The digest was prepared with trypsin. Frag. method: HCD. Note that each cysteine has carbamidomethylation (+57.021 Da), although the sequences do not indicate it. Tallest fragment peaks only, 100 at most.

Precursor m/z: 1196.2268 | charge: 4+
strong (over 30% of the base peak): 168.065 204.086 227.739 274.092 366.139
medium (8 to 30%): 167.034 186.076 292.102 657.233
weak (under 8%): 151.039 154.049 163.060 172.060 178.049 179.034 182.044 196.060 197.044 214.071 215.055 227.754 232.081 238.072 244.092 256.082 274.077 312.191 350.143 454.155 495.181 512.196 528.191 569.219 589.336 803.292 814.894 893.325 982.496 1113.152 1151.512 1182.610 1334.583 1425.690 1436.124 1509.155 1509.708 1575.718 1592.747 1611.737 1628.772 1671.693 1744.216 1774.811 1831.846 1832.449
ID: NESLETYPLTMK plus an N-glycan near 3356 Da; its composition is open
Match confidence: 90%
Close rivals: none in contention
Observed mass: 4780.878 Da
Ions assigned: oxonium HexNAc-2H2O 168.07, oxonium HexNAc-H2O 186.08, oxonium HexNAc 204.09, b2 244.09, oxonium NeuAc-H2O 274.09, oxonium NeuAc 292.10, int(PLT) 312.19, oxonium HexHexNAc 366.14, oxonium HexHexNAcFuc 512.20, oxonium Hex2HexNAc 528.19, y5 589.34, oxonium HexHexNAcNeuAc 657.23, Y1²⁺ 814.89, y8 982.50, y10 1182.61, Y0 1425.69, Y1 1628.77, Y1+Fuc 1774.81, Y2 1831.85